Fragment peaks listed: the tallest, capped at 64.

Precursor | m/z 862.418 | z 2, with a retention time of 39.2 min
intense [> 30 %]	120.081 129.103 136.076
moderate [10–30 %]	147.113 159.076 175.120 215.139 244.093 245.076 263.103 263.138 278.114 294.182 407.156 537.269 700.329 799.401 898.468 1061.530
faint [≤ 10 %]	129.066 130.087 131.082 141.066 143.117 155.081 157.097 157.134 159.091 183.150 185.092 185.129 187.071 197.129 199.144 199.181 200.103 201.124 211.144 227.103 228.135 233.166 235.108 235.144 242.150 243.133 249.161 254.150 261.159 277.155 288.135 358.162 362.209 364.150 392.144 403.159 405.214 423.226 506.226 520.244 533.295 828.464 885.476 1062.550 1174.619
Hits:
* GTFDELYVVYNEFK, probability 99%
Formula: C82H114N16O25 | Theoretical neutral mass: 1722.8141 Da | Matched intensity: 74% | Cleavages seen: 10 of 13 | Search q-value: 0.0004 | Species: Nitrospira moscoviensis | Neutral mass: 1722.821 Da | Stretches of unproven order: G1-T2, F3-E5
Fragment ions: 120.081: immonium F; 129.103: y1-H2O; 130.087: y1-NH3; 131.082: a2; 136.076: immonium Y; 141.066: b2-H2O; 147.113: y1; 159.076: b2; 199.144: internal VV; 215.139: internal EL-CO; 235.108: internal FD-CO; 235.144: internal YV-CO; 243.133: internal EL; 244.093: internal NE; 245.076: internal DE; 263.103: internal FD; 263.138: internal YV; 277.155: y2-NH3; 278.114: internal YN; 288.135: b3-H2O; 294.182: y2; 358.162: internal DEL; 362.209: internal YVV; 364.150: internal TFD; 392.144: internal FDE; 403.159: b4-H2O; 405.214: y3-H2O; 407.156: internal YNE; 423.226: y3; 506.226: internal VYNE; 520.244: y4-NH3; 537.269: y4; 700.329: y5; 799.401: y6; 898.468: y7; 1061.530: y8; 1174.619: y9

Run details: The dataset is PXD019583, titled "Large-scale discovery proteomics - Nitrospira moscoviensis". Material from Nitrospira moscoviensis was analysed. Conditions of this sample: strain: M-1; genome: NZ_CP011801.1; material: cells; medium: NOB mineral salts medium with nitrite; setting: membrane bioreactor, steady state; extract: membrane protein fraction (DDM solubilised). Protease used: trypsin. Instrument = Q Exactive.